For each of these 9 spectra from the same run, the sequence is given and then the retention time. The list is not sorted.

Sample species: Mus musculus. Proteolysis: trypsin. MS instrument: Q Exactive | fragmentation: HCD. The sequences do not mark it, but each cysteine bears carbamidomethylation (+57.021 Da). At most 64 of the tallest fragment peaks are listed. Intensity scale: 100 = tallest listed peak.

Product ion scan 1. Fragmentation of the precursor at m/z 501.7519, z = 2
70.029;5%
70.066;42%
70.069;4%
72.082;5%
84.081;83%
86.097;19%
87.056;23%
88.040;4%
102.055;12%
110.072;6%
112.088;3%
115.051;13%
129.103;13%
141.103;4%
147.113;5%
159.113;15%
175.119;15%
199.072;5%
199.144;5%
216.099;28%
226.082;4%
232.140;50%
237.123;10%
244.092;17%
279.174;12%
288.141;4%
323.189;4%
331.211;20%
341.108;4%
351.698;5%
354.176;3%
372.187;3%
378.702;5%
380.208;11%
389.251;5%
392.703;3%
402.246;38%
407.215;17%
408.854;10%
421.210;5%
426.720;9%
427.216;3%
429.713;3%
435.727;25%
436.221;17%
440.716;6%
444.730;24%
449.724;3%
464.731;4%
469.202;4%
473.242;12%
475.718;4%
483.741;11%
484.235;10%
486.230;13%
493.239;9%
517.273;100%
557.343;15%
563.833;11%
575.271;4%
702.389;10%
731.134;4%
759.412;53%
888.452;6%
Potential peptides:
1) NEK(gg)DAVGR: near certain, 99%
Identified fragments:
70.029;5% n/a
70.066;42% n/a
70.069;4% n/a
72.082;5% V immonium
84.081;83% n/a
86.097;19% n/a
87.056;23% a1
88.040;4% D immonium
102.055;12% E immonium
110.072;6% n/a
112.088;3% R-NH3 immonium
115.051;13% n/a
129.103;13% n/a
141.103;4% n/a
147.113;5% n/a
159.113;15% n/a
175.119;15% y1
199.072;5% n/a
199.144;5% n/a
216.099;28% a2
226.082;4% b2-H2O
232.140;50% y2
237.123;10% n/a
244.092;17% b2
279.174;12% n/a
288.141;4% n/a
323.189;4% n/a
331.211;20% y3
341.108;4% n/a
351.698;5% n/a
354.176;3% int EK(gg)-H2O
372.187;3% int EK(gg)
378.702;5% n/a
380.208;11% y6^2+
389.251;5% n/a
392.703;3% n/a
402.246;38% y4
407.215;17% n/a
408.854;10% n/a
421.210;5% n/a
426.720;9% n/a
427.216;3% n/a
429.713;3% n/a
435.727;25% y7-H2O^2+
436.221;17% y7-NH3^2+
440.716;6% n/a
444.730;24% y7^2+
449.724;3% n/a
464.731;4% n/a
469.202;4% b3-NH3
473.242;12% n/a
475.718;4% n/a
483.741;11% n/a
484.235;10% n/a
486.230;13% b3
493.239;9% precursor-NH3^2+
517.273;100% y5
557.343;15% n/a
563.833;11% n/a
575.271;4% n/a
702.389;10% n/a
731.134;4% n/a
759.412;53% y6
888.452;6% y7
Retention time: 17.2 min

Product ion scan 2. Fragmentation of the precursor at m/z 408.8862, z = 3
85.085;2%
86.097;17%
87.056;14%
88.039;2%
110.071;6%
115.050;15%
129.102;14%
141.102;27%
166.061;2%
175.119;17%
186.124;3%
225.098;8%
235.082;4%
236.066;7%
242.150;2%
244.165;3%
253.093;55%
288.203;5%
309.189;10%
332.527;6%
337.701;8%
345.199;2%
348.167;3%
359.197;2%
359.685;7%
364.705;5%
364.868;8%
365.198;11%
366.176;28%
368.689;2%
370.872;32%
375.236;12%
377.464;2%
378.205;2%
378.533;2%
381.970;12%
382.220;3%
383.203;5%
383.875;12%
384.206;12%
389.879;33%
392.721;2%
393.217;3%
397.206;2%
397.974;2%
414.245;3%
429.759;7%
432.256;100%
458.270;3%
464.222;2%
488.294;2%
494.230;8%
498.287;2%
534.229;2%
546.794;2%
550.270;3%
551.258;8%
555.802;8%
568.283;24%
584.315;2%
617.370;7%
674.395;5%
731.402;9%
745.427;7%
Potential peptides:
1) DHIQGK(gg)GSIR: near certain, 99%
Identified fragments:
85.085;2% n/a
86.097;17% L/I immonium
87.056;14% n/a
88.039;2% a1
110.071;6% H immonium
115.050;15% n/a
129.102;14% n/a
141.102;27% n/a
166.061;2% n/a
175.119;17% y1
186.124;3% n/a
225.098;8% a2
235.082;4% b2-H2O
236.066;7% n/a
242.150;2% int IQ
244.165;3% n/a
253.093;55% b2
288.203;5% y2
309.189;10% n/a
332.527;6% n/a
337.701;8% y5^2+
345.199;2% n/a
348.167;3% b3-H2O
359.197;2% n/a
359.685;7% n/a
364.705;5% n/a
364.868;8% n/a
365.198;11% n/a
366.176;28% b3
368.689;2% n/a
370.872;32% n/a
375.236;12% y3
377.464;2% n/a
378.205;2% n/a
378.533;2% n/a
381.970;12% n/a
382.220;3% n/a
383.203;5% n/a
383.875;12% n/a
384.206;12% n/a
389.879;33% n/a
392.721;2% n/a
393.217;3% n/a
397.206;2% b6^2+
397.974;2% n/a
414.245;3% y4-H2O
429.759;7% n/a
432.256;100% y4
458.270;3% n/a
464.222;2% n/a
488.294;2% n/a
494.230;8% b4
498.287;2% n/a
534.229;2% b5-NH3
546.794;2% y9-NH3^2+
550.270;3% n/a
551.258;8% b5
555.802;8% n/a
568.283;24% n/a
584.315;2% n/a
617.370;7% n/a
674.395;5% y5
731.402;9% y6
745.427;7% n/a
Retention time: 19.9 min

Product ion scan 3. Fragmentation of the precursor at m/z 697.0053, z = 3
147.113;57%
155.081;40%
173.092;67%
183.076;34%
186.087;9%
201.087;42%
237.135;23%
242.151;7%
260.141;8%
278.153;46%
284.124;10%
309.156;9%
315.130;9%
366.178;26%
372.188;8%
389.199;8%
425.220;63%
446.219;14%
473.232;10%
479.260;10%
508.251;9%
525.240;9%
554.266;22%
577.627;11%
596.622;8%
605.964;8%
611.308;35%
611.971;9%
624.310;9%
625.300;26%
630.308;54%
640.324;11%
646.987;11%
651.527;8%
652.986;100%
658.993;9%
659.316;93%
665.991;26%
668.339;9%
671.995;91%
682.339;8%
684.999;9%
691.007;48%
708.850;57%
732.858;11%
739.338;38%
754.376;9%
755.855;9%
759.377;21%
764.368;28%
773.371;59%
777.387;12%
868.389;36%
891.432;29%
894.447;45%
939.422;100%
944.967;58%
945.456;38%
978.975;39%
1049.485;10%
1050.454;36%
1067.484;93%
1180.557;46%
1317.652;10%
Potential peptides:
1) EATK(gg)EVHIQAENAEFMK: near certain, 99%
Identified fragments:
147.113;57% y1
155.081;40% n/a
173.092;67% a2
183.076;34% b2-H2O
186.087;9% int NA
201.087;42% b2
237.135;23% int VH
242.151;7% int IQ
260.141;8% y2-H2O
278.153;46% y2
284.124;10% b3-H2O
309.156;9% n/a
315.130;9% int AEN
366.178;26% int EVH
372.188;8% int K(gg)E
389.199;8% n/a
425.220;63% y3
446.219;14% b7-H2O^2+
473.232;10% int TK(gg)E
479.260;10% int EVHI
508.251;9% n/a
525.240;9% y9-H2O^2+
554.266;22% y4
577.627;11% n/a
596.622;8% n/a
605.964;8% n/a
611.308;35% b10^2+
611.971;9% n/a
624.310;9% n/a
625.300;26% y5
630.308;54% y15^3+
640.324;11% n/a
646.987;11% n/a
651.527;8% n/a
652.986;100% n/a
658.993;9% n/a
659.316;93% y11^2+
665.991;26% n/a
668.339;9% n/a
671.995;91% n/a
682.339;8% n/a
684.999;9% n/a
691.007;48% precursor-H2O^3+
708.850;57% y12^2+
732.858;11% b12^2+
739.338;38% y6
754.376;9% b6-H2O
755.855;9% n/a
759.377;21% b13-H2O^2+
764.368;28% y13-H2O^2+
773.371;59% y13^2+
777.387;12% n/a
868.389;36% y7
891.432;29% b7-H2O
894.447;45% y14^2+
939.422;100% y8
944.967;58% y15^2+
945.456;38% n/a
978.975;39% n/a
1049.485;10% y9-H2O
1050.454;36% y9-NH3
1067.484;93% y9
1180.557;46% y10
1317.652;10% n/a
Retention time: 43.2 min

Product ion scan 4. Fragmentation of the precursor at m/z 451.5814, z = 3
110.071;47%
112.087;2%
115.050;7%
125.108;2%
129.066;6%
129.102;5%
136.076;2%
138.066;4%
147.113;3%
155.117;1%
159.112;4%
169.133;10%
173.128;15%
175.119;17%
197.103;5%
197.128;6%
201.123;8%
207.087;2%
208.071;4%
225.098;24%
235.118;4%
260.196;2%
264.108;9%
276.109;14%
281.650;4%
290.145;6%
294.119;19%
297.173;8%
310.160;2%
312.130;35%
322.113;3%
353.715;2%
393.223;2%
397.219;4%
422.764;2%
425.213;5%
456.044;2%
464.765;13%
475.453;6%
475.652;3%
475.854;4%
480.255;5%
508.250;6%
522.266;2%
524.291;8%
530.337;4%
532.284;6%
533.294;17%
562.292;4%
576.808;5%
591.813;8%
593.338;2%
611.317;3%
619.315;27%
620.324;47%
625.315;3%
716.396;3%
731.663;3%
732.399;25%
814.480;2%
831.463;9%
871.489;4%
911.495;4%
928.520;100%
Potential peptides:
1) LSSHPVLSK(gg)DR: near certain, 99%
Identified fragments:
110.071;47% H immonium
112.087;2% R-NH3 immonium
115.050;7% n/a
125.108;2% n/a
129.066;6% n/a
129.102;5% n/a
136.076;2% n/a
138.066;4% n/a
147.113;3% n/a
155.117;1% n/a
159.112;4% n/a
169.133;10% int PV-CO
173.128;15% a2
175.119;17% y1
197.103;5% int SH-CO
197.128;6% int PV
201.123;8% b2
207.087;2% int SH-H2O
208.071;4% n/a
225.098;24% int SH
235.118;4% int HP
260.196;2% n/a
264.108;9% n/a
276.109;14% n/a
281.650;4% n/a
290.145;6% y2
294.119;19% int SSH-H2O
297.173;8% n/a
310.160;2% y4^2+
312.130;35% int SSH
322.113;3% n/a
353.715;2% n/a
393.223;2% n/a
397.219;4% a4
422.764;2% n/a
425.213;5% b4
456.044;2% n/a
464.765;13% y7^2+
475.453;6% n/a
475.652;3% n/a
475.854;4% n/a
480.255;5% n/a
508.250;6% n/a
522.266;2% b5
524.291;8% y8-H2O^2+
530.337;4% n/a
532.284;6% y3
533.294;17% y8^2+
562.292;4% n/a
576.808;5% y9^2+
591.813;8% n/a
593.338;2% n/a
611.317;3% y10-H2O^2+
619.315;27% y4
620.324;47% y10^2+
625.315;3% n/a
716.396;3% n/a
731.663;3% n/a
732.399;25% y5
814.480;2% n/a
831.463;9% y6
871.489;4% n/a
911.495;4% y7-NH3
928.520;100% y7
Retention time: 24.7 min

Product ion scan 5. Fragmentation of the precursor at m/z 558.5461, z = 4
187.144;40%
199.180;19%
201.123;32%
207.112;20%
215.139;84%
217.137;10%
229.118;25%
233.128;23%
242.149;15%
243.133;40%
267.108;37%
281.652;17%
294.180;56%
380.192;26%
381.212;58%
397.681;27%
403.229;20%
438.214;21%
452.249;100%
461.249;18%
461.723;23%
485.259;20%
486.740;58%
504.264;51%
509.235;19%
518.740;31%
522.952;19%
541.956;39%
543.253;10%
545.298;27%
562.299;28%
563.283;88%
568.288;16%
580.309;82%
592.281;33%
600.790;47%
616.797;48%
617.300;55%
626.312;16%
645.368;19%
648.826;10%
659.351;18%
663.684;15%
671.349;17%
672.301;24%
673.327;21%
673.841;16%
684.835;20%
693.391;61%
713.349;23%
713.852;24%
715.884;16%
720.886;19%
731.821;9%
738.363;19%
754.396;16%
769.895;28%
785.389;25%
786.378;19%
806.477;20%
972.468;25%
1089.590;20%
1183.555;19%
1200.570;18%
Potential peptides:
1) LEHEYIHNFK(gg)LLQASFK: near certain, 99%
Identified fragments:
187.144;40% n/a
199.180;19% n/a
201.123;32% n/a
207.112;20% n/a
215.139;84% a2
217.137;10% n/a
229.118;25% n/a
233.128;23% n/a
242.149;15% int LQ
243.133;40% b2
267.108;37% int EH
281.652;17% y5-H2O^2+
294.180;56% y2
380.192;26% b3
381.212;58% y3
397.681;27% n/a
403.229;20% n/a
438.214;21% n/a
452.249;100% y4
461.249;18% n/a
461.723;23% b7^2+
485.259;20% n/a
486.740;58% n/a
504.264;51% n/a
509.235;19% b4
518.740;31% b8^2+
522.952;19% n/a
541.956;39% n/a
543.253;10% int HEYI
545.298;27% n/a
562.299;28% y5-H2O
563.283;88% y5-NH3
568.288;16% n/a
580.309;82% y5
592.281;33% b9^2+
600.790;47% n/a
616.797;48% n/a
617.300;55% n/a
626.312;16% n/a
645.368;19% n/a
648.826;10% n/a
659.351;18% n/a
663.684;15% y15^3+
671.349;17% n/a
672.301;24% b5
673.327;21% n/a
673.841;16% n/a
684.835;20% n/a
693.391;61% y6
713.349;23% b10^2+
713.852;24% b10^2+ isotope
715.884;16% n/a
720.886;19% n/a
731.821;9% n/a
738.363;19% n/a
754.396;16% n/a
769.895;28% b11^2+
785.389;25% b6
786.378;19% n/a
806.477;20% y7
972.468;25% n/a
1089.590;20% n/a
1183.555;19% b9
1200.570;18% n/a
Retention time: 58.9 min

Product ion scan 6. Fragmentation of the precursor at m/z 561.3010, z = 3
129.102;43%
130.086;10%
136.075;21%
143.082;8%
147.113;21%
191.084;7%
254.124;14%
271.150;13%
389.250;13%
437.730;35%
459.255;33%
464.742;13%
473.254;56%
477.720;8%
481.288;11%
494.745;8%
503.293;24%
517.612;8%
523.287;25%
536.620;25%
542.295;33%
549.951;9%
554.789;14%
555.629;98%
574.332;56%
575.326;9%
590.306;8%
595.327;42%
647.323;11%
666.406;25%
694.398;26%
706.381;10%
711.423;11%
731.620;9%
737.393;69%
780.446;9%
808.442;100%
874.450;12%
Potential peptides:
1) NRPINVNHYANK(gg)K: near certain, 99%
Identified fragments:
129.102;43% y1-H2O
130.086;10% y1-NH3
136.075;21% Y immonium
143.082;8% n/a
147.113;21% y1
191.084;7% n/a
254.124;14% b2-NH3
271.150;13% b2
389.250;13% y2
437.730;35% y6^2+
459.255;33% n/a
464.742;13% b8-NH3^2+
473.254;56% b8^2+
477.720;8% n/a
481.288;11% b4
494.745;8% y7^2+
503.293;24% y3
517.612;8% n/a
523.287;25% y12^3+
536.620;25% n/a
542.295;33% n/a
549.951;9% n/a
554.789;14% b9^2+
555.629;98% precursor-NH3^3+
574.332;56% y4
575.326;9% n/a
590.306;8% b10^2+
595.327;42% b5
647.323;11% b11^2+
666.406;25% a6
694.398;26% b6
706.381;10% y11^2+
711.423;11% n/a
731.620;9% n/a
737.393;69% y5
780.446;9% a7
808.442;100% b7
874.450;12% y6
Retention time: 22.6 min

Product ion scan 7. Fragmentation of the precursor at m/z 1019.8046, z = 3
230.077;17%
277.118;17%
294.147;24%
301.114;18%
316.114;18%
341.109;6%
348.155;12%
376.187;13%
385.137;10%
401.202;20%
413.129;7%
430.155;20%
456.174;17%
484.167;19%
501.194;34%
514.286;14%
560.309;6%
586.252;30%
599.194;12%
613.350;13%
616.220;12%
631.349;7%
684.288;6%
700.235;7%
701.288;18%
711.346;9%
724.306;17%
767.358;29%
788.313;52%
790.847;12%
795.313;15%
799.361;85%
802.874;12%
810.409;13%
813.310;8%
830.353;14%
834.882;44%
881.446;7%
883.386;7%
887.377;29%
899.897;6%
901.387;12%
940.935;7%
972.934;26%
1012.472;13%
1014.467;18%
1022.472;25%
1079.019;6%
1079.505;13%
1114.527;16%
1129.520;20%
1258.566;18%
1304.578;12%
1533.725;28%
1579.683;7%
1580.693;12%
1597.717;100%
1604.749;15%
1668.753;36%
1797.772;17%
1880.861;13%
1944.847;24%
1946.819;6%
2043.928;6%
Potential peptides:
1) AEDNADTLALVFEAPNQEK(gg)VSDYEM(ox)K: near certain, 99%
Identified fragments:
230.077;17% int DN
277.118;17% y2-NH3
294.147;24% y2
301.114;18% int DNA
316.114;18% b3
341.109;6% n/a
348.155;12% int FEA
376.187;13% int VFE
385.137;10% n/a
401.202;20% int ADTL
413.129;7% b4-NH3
430.155;20% b4
456.174;17% n/a
484.167;19% b5-NH3
501.194;34% b5
514.286;14% n/a
560.309;6% n/a
586.252;30% y4
599.194;12% b6-NH3
613.350;13% n/a
616.220;12% b6
631.349;7% n/a
684.288;6% n/a
700.235;7% b7-NH3
701.288;18% y5
711.346;9% int PNQEK(gg)
724.306;17% n/a
767.358;29% y12-CH4SO^2+
788.313;52% y6
790.847;12% y12-NH3^2+
795.313;15% n/a
799.361;85% y12^2+
802.874;12% n/a
810.409;13% int PNQEK(gg)V
813.310;8% n/a
830.353;14% b8
834.882;44% y13^2+
881.446;7% n/a
883.386;7% b9-H2O
887.377;29% y7
899.897;6% n/a
901.387;12% b9
940.935;7% y15-CH4SO^2+
972.934;26% y15^2+
1012.472;13% n/a
1014.467;18% b10
1022.472;25% y16^2+
1079.019;6% y17^2+
1079.505;13% n/a
1114.527;16% y18^2+
1129.520;20% y8
1258.566;18% y9
1304.578;12% n/a
1533.725;28% y12-CH4SO
1579.683;7% n/a
1580.693;12% y12-NH3
1597.717;100% y12
1604.749;15% y13-CH4SO
1668.753;36% y13
1797.772;17% y14
1880.861;13% y15-CH4SO
1944.847;24% y15
1946.819;6% n/a
2043.928;6% y16
Retention time: 68.2 min

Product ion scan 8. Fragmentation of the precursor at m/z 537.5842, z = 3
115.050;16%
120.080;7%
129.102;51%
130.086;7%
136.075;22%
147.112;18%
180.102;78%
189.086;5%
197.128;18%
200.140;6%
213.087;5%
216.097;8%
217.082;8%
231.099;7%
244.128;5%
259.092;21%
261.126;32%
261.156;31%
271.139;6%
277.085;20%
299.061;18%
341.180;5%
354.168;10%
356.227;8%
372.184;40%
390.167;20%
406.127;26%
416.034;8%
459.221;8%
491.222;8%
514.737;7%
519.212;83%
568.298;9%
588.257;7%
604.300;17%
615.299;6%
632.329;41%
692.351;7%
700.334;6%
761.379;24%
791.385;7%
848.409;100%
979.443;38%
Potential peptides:
1) LM(ox)EEIMSEK(gg)ENK: near certain, 99%
Identified fragments:
115.050;16% n/a
120.080;7% n/a
129.102;51% y1-H2O
130.086;7% y1-NH3
136.075;22% n/a
147.112;18% y1
180.102;78% n/a
189.086;5% int SE-CO
197.128;18% b2-CH4SO
200.140;6% n/a
213.087;5% n/a
216.097;8% n/a
217.082;8% int SE
231.099;7% int EE-CO
244.128;5% y2-NH3
259.092;21% int EE
261.126;32% b2
261.156;31% y2
271.139;6% n/a
277.085;20% int M(ox)E
299.061;18% n/a
341.180;5% n/a
354.168;10% n/a
356.227;8% n/a
372.184;40% y3-H2O
390.167;20% b3
406.127;26% int M(ox)EE
416.034;8% n/a
459.221;8% int SEK(gg)
491.222;8% n/a
514.737;7% n/a
519.212;83% b4
568.298;9% b5-CH4SO
588.257;7% int SEK(gg)E
604.300;17% n/a
615.299;6% y4-NH3
632.329;41% y4
692.351;7% n/a
700.334;6% n/a
761.379;24% y5
791.385;7% n/a
848.409;100% y6
979.443;38% y7
Retention time: 34.3 min

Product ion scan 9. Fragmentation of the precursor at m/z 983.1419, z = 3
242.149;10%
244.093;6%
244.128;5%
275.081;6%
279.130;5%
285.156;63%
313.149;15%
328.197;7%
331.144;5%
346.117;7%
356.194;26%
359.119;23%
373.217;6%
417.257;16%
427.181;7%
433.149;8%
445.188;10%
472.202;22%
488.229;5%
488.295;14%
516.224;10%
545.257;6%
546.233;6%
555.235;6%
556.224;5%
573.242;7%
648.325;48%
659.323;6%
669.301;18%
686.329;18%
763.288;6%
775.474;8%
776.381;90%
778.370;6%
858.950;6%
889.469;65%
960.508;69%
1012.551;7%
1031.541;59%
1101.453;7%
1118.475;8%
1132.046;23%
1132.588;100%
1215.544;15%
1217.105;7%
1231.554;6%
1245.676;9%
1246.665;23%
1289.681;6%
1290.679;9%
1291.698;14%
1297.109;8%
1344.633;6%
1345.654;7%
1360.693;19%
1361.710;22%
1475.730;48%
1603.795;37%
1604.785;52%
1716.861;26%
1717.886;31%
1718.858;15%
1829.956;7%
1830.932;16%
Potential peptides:
1) AVNACGINCSALLQDDITAAIQCAK(gg)R: near certain, 99%
Identified fragments:
242.149;10% int LQ
244.093;6% int QD
244.128;5% int TAA
275.081;6% int NC
279.130;5% n/a
285.156;63% b3
313.149;15% n/a
328.197;7% a4
331.144;5% int CGI
346.117;7% int NAC
356.194;26% b4
359.119;23% int QDD
373.217;6% n/a
417.257;16% y2
427.181;7% n/a
433.149;8% int NCSA
445.188;10% int VNAC
472.202;22% int LQDD
488.229;5% a5
488.295;14% y3
516.224;10% b5
545.257;6% n/a
546.233;6% n/a
555.235;6% b6-H2O
556.224;5% b6-NH3
573.242;7% b6
648.325;48% y4
659.323;6% n/a
669.301;18% b7-NH3
686.329;18% b7
763.288;6% n/a
775.474;8% n/a
776.381;90% y5
778.370;6% n/a
858.950;6% y14^2+
889.469;65% y6
960.508;69% y7
1012.551;7% n/a
1031.541;59% y8
1101.453;7% b11-NH3
1118.475;8% b11
1132.046;23% n/a
1132.588;100% y9
1215.544;15% n/a
1217.105;7% n/a
1231.554;6% b12
1245.676;9% y10
1246.665;23% n/a
1289.681;6% n/a
1290.679;9% n/a
1291.698;14% n/a
1297.109;8% n/a
1344.633;6% b13
1345.654;7% n/a
1360.693;19% y11
1361.710;22% n/a
1475.730;48% y12
1603.795;37% y13
1604.785;52% y13 isotope
1716.861;26% y14
1717.886;31% n/a
1718.858;15% n/a
1829.956;7% y15
1830.932;16% n/a
Retention time: 76.7 min